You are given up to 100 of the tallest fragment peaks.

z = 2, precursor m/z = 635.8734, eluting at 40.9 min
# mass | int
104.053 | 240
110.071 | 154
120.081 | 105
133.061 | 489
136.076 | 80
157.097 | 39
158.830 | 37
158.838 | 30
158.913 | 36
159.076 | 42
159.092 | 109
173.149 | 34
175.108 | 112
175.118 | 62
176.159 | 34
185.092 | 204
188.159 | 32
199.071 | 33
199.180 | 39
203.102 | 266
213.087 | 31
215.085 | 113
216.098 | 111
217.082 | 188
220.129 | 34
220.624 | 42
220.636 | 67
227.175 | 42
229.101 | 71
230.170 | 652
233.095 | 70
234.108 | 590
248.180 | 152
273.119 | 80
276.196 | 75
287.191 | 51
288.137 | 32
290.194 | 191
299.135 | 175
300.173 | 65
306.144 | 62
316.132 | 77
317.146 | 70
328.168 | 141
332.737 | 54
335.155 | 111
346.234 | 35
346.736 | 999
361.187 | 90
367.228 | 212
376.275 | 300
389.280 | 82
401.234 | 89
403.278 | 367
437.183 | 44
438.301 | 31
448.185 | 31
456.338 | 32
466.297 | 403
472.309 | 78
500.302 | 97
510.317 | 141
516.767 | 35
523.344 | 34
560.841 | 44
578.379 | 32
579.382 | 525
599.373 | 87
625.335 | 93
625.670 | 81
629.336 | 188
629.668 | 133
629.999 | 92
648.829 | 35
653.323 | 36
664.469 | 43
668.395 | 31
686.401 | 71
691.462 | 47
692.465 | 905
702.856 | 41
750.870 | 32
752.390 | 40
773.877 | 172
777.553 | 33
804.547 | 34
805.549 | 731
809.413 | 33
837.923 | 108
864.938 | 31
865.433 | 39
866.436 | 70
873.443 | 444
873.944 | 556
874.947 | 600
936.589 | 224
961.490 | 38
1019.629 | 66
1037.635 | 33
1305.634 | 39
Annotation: 133.061: y1 +N, 234.108: y2 +T, 335.155: y3 +T, 367.228: b1 +[+229.1629]-H, 466.297: b2 +V, 579.382: b3 +I, 692.465: b4 +L, 346.736: b4²⁺, 805.549: b5 +L, 403.278: b5²⁺, 936.589: b6 +M, 1037.635: b7 +T, 216.098: y2-H2O, 217.082: y2-NH3, 317.146: y3-H2O, 448.185: y4-H2O, 1019.629: b7-H2O, 510.317: b7-H2O²⁺, 560.841: b8-H2O²⁺, 438.301: a2, 664.469: a4, 777.553: a5, 175.108: internal-TT-CO, 185.092: internal-TT-H2O, 199.180: internal-IL-CO, 203.102: internal-TT, 215.085: internal-MT-H2O, 227.175: internal-IL, 233.095: internal-MT, 104.053: Imm-M, 110.071: Imm-H, 230.170: tag ion
Proposed peptide: [+229.1629]-HVILLMTTN, 99%
Mods: a TMT 6/10/11-plex tag on the N-terminus | Formula: C54[13C]4H100N13[15N]O15S | Mass error: +0.4 ppm | Cleavages seen: 8 of 8 | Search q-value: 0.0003 | From protein: ATP-dependent Clp protease ATP-binding subunit ClpA (clpA, A0A6P1ZJ79) | Protein positions: 597-605 | Observed mass: 1269.732 Da | Specificity: one end was not made by the enzyme | Stretches of unproven order: none

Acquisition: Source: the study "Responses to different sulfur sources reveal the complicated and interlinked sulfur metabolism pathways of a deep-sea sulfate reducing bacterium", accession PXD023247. The sample analysed here came from Oceanidesulfovibrio marinus. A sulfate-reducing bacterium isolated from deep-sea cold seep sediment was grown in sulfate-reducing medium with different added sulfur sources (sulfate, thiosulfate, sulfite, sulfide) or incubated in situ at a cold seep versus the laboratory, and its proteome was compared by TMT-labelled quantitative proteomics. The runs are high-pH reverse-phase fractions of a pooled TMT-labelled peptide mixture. Sample details: run type: fraction series; strain: CS1; material: cells. Digested with trypsin. MS instrument: Q Exactive Plus | fragmentation: HCD.